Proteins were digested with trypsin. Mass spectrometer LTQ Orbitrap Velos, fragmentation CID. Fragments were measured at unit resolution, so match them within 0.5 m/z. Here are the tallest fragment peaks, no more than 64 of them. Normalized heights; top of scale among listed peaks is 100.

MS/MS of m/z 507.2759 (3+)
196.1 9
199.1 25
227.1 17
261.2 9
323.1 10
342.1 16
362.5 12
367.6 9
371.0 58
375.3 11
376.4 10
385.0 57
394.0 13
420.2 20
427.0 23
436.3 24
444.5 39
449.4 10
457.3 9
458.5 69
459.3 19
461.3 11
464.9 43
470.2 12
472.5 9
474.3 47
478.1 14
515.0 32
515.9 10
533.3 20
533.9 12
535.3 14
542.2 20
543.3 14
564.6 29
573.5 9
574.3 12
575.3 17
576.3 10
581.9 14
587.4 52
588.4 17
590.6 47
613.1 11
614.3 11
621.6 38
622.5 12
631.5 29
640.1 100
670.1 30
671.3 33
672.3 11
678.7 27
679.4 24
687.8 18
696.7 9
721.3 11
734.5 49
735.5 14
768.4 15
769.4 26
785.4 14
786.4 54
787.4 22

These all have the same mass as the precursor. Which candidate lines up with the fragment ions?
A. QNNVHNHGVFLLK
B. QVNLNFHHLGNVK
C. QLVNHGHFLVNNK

C.

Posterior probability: 99%
Fragment matches: 261.2 y2; 375.3 y3; 394.0 b7++ or y10+++; 436.3 y7++; 464.9 y8++; 474.3 y4; 533.3 y9++; 573.5 b10++; 574.3 b5-H2O; 575.3 b5-NH3; 587.4 y5; 588.4 y5 iso1; 590.6 y10++; 640.1 y11++; 696.7 y12++; 734.5 y6; 735.5 y6 iso1; 786.4 b7; 787.4 b7 iso1